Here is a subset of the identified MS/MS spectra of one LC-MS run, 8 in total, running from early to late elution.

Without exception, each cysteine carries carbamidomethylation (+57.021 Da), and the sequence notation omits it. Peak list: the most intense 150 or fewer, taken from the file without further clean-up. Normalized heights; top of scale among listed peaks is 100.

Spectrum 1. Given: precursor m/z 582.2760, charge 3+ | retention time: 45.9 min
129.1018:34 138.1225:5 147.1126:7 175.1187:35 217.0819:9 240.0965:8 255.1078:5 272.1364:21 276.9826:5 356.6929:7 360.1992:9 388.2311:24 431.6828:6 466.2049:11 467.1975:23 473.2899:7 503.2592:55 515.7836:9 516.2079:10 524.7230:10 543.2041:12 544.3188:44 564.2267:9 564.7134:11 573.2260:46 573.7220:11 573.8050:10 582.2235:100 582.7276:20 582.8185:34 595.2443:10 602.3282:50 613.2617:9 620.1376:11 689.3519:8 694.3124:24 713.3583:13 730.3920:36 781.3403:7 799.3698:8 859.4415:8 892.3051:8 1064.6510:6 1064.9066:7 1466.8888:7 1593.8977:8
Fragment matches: 175.12 y1 | 388.23 y3 | 503.26 y4 | 602.33 y5 | 730.39 y6 | 859.44 y7 | 613.26 b6 | 799.37 b8 | 713.36 y6-17 | 356.69 y6-18^2 | 595.24 b6-18 | 694.31 b7-18 | 781.34 b8-18 | 217.08 internal TD
Suggested sequence: ATHTDSVSSEQVDNVR
How sure: very strong, 99%
Close rivals: none in contention

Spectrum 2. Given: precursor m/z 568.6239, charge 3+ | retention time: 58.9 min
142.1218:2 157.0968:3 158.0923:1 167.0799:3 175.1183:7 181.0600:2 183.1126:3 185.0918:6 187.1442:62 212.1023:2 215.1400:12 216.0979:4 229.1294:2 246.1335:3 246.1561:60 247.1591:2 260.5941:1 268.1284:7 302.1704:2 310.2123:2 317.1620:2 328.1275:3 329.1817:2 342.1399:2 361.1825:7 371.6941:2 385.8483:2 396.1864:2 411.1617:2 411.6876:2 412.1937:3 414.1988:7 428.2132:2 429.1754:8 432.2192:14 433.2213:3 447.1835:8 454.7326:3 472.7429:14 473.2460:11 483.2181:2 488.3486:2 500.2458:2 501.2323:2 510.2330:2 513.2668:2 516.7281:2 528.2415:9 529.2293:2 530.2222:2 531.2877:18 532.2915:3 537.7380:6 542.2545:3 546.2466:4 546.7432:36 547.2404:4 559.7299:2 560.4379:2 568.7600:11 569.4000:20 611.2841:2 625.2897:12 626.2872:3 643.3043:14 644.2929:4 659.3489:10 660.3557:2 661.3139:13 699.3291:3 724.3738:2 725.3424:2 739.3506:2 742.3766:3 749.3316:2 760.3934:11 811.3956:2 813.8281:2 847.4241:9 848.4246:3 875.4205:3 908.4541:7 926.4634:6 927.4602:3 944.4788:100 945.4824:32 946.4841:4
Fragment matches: 175.12 y1 | 246.16 y2 | 361.18 y3 | 432.22 y4 | 531.29 y5 | 659.35 y6 | 847.42 y8 | 472.74 y9^2 | 215.14 b2 | 302.17 b3 | 661.31 b7 | 158.09 y1-17 | 229.13 y2-17 | 371.69 y7-18^2 | 513.27 y10-18^2 | 428.21 b5-18 | 542.25 b6-18 | 643.30 b7-18 | 644.29 b7-17 | 742.38 b8-18 | 926.46 b10-18 | 187.14 a2 | 157.10 internal PS-28 | 167.08 internal PS-18 | 185.09 internal PS | 216.10 internal NT | 329.18 internal TQV | 414.20 internal PSTQ | 247.16 y2 iso1 | 433.22 y4 iso1 | 473.25 y9^2 iso1 | 532.29 y5 iso1 | 660.36 y6 iso1 | 848.42 y8 iso1 | 927.46 b10-18 iso1
Suggested sequence: TISGSNTVPSTQVADAR
How sure: very strong, 99%
Close rivals: none in contention

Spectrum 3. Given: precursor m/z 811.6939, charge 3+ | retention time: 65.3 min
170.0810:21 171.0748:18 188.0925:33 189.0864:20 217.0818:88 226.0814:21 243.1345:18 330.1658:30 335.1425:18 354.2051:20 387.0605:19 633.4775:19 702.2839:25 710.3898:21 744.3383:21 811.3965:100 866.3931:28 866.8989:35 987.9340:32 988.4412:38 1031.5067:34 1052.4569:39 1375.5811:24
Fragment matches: 1031.51 y9 | 866.39 y15^2 | 987.93 y17^2 | 1052.46 y18^2 | 217.08 b2 | 330.17 b3 | 189.09 a2 | 243.13 internal IE | 866.90 y15^2 iso1 | 988.44 y17^2 iso1
Suggested sequence: TDIENEVEQNDDGTYSQYGKK
How sure: strong, 90%
Close rivals: none in contention

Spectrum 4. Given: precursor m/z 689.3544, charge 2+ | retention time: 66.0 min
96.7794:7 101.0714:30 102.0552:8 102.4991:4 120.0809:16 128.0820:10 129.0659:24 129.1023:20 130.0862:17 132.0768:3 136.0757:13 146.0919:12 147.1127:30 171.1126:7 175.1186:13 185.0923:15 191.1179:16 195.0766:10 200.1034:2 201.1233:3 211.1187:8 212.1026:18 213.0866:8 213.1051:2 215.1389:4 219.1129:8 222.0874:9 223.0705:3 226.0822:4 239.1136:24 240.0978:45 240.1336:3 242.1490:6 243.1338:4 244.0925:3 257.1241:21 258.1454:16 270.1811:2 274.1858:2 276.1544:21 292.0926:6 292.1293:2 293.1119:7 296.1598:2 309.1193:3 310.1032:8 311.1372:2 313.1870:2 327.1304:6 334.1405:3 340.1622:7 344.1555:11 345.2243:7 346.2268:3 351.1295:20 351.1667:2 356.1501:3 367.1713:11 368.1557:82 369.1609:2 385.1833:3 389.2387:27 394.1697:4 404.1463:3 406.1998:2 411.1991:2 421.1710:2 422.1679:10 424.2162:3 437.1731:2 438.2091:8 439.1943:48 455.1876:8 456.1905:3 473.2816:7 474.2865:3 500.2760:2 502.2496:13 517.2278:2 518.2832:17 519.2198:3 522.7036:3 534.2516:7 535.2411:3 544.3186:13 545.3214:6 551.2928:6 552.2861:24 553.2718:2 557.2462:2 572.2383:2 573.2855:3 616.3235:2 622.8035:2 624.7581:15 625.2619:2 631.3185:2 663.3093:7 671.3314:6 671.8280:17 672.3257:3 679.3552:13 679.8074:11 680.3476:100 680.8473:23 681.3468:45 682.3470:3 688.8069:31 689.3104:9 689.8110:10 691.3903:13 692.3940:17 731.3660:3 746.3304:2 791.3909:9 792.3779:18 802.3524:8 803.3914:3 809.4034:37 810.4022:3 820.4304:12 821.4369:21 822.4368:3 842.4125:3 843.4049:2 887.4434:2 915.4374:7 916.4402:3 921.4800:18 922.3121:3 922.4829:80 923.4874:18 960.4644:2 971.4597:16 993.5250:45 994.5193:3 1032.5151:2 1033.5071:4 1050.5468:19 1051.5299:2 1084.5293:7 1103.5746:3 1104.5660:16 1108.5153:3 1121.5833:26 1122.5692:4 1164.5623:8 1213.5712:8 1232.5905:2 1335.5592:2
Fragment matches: 147.11 y1 | 276.15 y2 | 389.24 y3 | 518.28 y4 | 809.40 y6 | 922.48 y7 | 993.53 y8 | 1121.58 y9 | 257.12 b2 | 385.18 b3 | 129.10 y1-18 | 130.09 y1-17 | 258.15 y2-18 | 500.28 y4-18 | 791.39 y6-18 | 792.38 y6-17 | 1103.57 y9-18 | 1104.57 y9-17 | 616.32 y10-18^2 | 239.11 b2-18 | 240.10 b2-17 | 367.17 b3-18 | 368.16 b3-17 | 438.21 b4-18 | 439.19 b4-17 | 551.29 b5-18 | 679.36 b6-18 | 842.41 b7-18 | 843.40 b7-17 | 971.46 b8-18 | 101.07 a1 | 680.35 prec-18^2 | 200.10 internal QA | 215.14 internal EL-28 | 242.15 internal LQ | 243.13 internal EL | 292.13 internal QY | 293.11 internal YE | 313.19 internal QAL | 406.20 internal YEL | 421.17 internal QYE | 534.25 internal LQYE | 535.24 internal YELE | 102.06 imm. E | 136.08 imm. Y | 369.16 b3-17 iso1 | 680.85 prec-18^2 iso1 | 810.40 y6 iso1 | 923.49 y7 iso1
Suggested sequence: QQQALQYELEK
How sure: very strong, 99%
Close rivals: none in contention
Likely also present: DPNQTEFAQAVR [z=2] - 175.12 y1 | 213.09 b2 | 274.19 y2 | 327.13 b3 | 345.22 y3 | 455.19 b4 | 473.28 y4 | 544.32 y5 | 691.39 y6 | 820.43 y7 | 921.48 y8

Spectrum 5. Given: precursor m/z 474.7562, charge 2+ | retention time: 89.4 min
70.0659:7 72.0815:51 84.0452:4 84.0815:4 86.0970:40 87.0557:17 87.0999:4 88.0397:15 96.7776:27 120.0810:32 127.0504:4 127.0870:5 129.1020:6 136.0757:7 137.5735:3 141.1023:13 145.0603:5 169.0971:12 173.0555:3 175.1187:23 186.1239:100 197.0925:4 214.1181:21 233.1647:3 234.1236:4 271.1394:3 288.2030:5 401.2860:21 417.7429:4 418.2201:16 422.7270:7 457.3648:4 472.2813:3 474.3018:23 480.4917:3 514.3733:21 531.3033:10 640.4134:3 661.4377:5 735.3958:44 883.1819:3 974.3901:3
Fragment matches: 175.12 y1 | 418.22 y3 | 531.30 y4 | 735.40 y6 | 214.12 b2 | 271.14 b3 | 197.09 b2-17 | 87.06 a1 | 186.12 a2 | 72.08 imm. V | 86.10 imm. L/I | 120.08 imm. F | 87.10 imm. L/I iso1
Suggested sequence: NVGFIGWR
How sure: very strong, 99%
Close rivals: none in contention

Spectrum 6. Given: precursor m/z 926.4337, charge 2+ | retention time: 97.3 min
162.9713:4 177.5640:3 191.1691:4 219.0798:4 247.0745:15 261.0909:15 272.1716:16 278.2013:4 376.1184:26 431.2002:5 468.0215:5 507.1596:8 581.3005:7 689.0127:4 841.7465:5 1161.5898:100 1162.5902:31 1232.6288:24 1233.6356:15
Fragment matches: 272.17 y2 | 1161.59 y10 | 581.30 y10^2 | 1232.63 y11 | 247.07 b2 | 376.12 b3 | 507.16 b4 | 219.08 a2 | 261.09 internal ME | 1162.59 y10 iso1 | 1233.64 y11 iso1
Suggested sequence: DMEMLAPGYTQTLEPR
How sure: strong, 90%
Close rivals: none in contention

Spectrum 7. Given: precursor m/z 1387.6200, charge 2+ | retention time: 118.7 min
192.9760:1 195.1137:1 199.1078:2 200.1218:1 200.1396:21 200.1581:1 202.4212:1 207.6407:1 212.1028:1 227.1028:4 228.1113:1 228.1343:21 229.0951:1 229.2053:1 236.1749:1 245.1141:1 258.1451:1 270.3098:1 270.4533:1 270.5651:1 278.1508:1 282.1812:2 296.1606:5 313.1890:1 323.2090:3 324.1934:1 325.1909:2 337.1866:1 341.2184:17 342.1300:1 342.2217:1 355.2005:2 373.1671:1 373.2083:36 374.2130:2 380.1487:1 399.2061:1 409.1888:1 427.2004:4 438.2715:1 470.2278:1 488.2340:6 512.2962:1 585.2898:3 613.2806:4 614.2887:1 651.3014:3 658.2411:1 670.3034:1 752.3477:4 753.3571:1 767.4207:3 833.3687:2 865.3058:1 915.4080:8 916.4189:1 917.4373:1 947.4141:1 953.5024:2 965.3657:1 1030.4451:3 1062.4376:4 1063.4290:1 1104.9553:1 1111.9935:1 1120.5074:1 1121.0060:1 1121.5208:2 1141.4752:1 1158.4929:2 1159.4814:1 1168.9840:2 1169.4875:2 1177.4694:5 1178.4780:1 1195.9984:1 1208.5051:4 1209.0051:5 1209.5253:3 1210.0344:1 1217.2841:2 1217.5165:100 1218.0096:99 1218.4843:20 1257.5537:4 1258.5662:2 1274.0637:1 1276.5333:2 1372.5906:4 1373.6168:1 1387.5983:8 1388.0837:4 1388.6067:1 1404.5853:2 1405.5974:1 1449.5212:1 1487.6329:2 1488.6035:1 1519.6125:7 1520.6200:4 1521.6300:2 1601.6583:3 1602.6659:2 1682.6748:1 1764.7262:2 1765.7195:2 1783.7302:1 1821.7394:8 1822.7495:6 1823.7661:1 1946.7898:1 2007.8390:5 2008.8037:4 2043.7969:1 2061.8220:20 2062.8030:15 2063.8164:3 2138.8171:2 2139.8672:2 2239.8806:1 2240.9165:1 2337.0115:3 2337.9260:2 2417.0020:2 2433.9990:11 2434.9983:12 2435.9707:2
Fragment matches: 373.21 y3 | 488.23 y4 | 651.30 y5 | 752.35 y6 | 915.41 y7 | 1030.45 y8 | 1158.49 y9 | 1257.55 y10 | 1372.59 y11 | 1487.63 y12 | 1601.66 y13 | 1764.73 y14 | 1821.74 y15 | 2007.84 y16 | 2239.88 y18 | 1168.98 y19^2 | 2434.00 y20 | 1217.52 y20^2 | 1274.06 y21^2 | 228.13 b2 | 341.22 b3 | 438.27 b4 | 767.42 b7 | 953.50 b8 | 258.15 y2-18 | 355.20 y3-18 | 470.23 y4-18 | 1141.48 y9-17 | 2417.00 y20-17 | 1208.51 y20-18^2 | 323.21 b3-18 | 324.19 b3-17 | 200.14 a2 | 195.11 internal PP | 199.11 internal PT | 227.10 internal PE | 278.15 internal PPT-18 | 296.16 internal PPT | 342.13 internal DPE | 380.15 internal DYT | 427.20 internal PPTM | 613.28 internal PPTMW | 670.30 internal PPTMWG | 342.22 b3 iso1 | 374.21 y3 iso1 | 614.29 internal PPTMW iso1 | 753.36 y6 iso1 | 916.42 y7 iso1 | 1169.49 y19^2 iso1 | 1209.01 y20-18^2 iso1 | 1218.01 y20^2 iso1 | 1258.57 y10 iso1 | 1602.67 y13 iso1 | 1765.72 y14 iso1 | 1822.75 y15 iso1 | 1823.77 y15 iso2 | 2435.00 y20 iso1
Suggested sequence: NLIPPTMWGYNDDVQDYTYDPEK
How sure: very strong, 99%
Close rivals: none in contention

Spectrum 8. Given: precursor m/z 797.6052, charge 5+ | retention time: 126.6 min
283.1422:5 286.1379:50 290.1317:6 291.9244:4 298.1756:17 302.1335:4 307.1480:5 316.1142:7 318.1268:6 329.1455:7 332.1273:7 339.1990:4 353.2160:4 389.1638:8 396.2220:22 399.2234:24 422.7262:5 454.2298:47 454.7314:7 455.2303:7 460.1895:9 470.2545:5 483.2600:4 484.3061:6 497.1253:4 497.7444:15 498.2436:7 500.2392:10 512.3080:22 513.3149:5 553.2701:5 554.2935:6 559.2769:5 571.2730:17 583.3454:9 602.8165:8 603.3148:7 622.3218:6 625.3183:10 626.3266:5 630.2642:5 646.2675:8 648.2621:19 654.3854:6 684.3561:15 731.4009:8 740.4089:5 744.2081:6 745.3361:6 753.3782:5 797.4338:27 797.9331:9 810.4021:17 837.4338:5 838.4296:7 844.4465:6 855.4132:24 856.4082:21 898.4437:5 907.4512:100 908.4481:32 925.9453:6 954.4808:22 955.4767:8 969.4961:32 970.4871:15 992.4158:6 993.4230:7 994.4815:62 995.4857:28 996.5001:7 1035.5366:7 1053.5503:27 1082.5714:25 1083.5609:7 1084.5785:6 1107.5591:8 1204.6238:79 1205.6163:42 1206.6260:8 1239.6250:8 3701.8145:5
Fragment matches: 625.32 y5 | 753.38 y6 | 810.40 y7 | 907.45 y8 | 454.23 y8^2 | 994.48 y9 | 497.74 y9^2 | 1107.56 y10 | 554.29 y10^2 | 1204.62 y11 | 602.82 y11^2 | 286.14 b3 | 399.22 b4 | 512.31 b5 | 583.35 b6 | 654.39 b7 | 898.44 b9 | 969.50 b10 | 1082.57 b11 | 283.14 internal PGQ | 290.13 internal WM-28 | 298.18 internal PLS | 302.13 internal SVD | 316.11 internal ADE | 318.13 internal WM | 329.15 internal AEQ | 332.13 internal MAE | 353.22 internal ALPA | 389.16 internal WMA | 396.22 internal PAVQ | 460.19 internal MAEQ | 483.26 internal PAVQS | 648.26 internal PGQSYD | 454.73 y8^2 iso1 | 455.23 y8^2 iso2 | 498.24 y9^2 iso1 | 513.31 b5 iso1 | 603.31 y11^2 iso1 | 626.33 y5 iso1 | 908.45 y8 iso1 | 995.49 y9 iso1
Suggested sequence: GDLLLAADEALPAVQSASVDVVWMAEQPLSPGQSYDIK
How sure: strong, 90%
Close rivals: none in contention

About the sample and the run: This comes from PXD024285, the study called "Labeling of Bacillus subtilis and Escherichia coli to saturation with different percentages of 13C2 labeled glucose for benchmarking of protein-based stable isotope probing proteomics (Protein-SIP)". Organisms in this study: Escherichia coli and Bacillus subtilis subsp. subtilis 6051-HGW. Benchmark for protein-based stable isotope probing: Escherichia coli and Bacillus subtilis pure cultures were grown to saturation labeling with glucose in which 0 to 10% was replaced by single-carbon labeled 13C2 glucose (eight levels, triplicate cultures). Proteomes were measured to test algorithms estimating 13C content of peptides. Conditions of this sample: strain: K12; material: cells; medium: M9 minimal medium with glucose; treatment: glucose-2-13C labeling; dose: 0% 13C2 glucose (natural abundance). The peptides result from digestion with trypsin. The peptide ions were fragmented by HCD; the mass spectrometer was Q Exactive Plus.